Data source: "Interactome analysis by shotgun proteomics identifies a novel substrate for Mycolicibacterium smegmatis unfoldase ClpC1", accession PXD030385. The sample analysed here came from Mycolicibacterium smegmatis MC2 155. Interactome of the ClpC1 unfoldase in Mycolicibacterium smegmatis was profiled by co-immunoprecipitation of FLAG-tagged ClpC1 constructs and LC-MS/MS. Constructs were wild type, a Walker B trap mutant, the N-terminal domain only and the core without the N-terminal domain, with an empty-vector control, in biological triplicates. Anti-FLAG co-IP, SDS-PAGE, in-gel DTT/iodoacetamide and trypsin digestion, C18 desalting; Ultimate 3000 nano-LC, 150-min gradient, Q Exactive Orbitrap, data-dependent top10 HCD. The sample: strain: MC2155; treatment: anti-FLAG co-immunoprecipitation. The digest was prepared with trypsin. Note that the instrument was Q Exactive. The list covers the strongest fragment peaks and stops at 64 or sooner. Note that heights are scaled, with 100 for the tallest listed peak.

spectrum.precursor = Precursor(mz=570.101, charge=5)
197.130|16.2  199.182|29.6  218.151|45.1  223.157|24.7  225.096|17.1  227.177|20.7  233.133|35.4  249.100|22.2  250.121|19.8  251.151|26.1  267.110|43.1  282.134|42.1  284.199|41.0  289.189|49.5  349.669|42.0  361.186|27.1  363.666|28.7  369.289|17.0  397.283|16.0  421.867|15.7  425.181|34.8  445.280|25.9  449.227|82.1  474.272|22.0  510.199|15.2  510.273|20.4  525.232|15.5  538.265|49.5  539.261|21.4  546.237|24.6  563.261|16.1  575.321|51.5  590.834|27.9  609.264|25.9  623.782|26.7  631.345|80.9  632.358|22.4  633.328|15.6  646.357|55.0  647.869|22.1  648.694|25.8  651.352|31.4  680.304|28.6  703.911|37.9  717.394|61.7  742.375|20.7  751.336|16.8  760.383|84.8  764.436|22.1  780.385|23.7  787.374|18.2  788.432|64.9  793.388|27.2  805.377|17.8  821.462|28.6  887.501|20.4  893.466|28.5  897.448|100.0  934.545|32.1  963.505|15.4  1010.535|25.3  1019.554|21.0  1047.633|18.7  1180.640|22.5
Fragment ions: 197.130 -> b2-64, 218.151 -> y2, 233.133 -> a2, 284.199 -> LLG internal, 289.189 -> y3, 397.283 -> ILLG internal, 425.181 -> GTEH internal, 445.280 -> y5, 449.227 -> y9^2, 563.261 -> b5-64, 631.345 -> y7, 648.694 -> y19^3, 703.911 -> y14^2, 742.375 -> y8-18, 760.383 -> y8, 897.448 -> y9, 1010.535 -> y10, 1180.640 -> y12
Interpretation: M[+15.9949]LN[+0.9840]HNYIGTEHILLGLIHEGEGVAAK [0.45]; or M[+15.9949]LNHN[+0.9840]YIGTEHILLGLIHEGEGVAAK [0.25]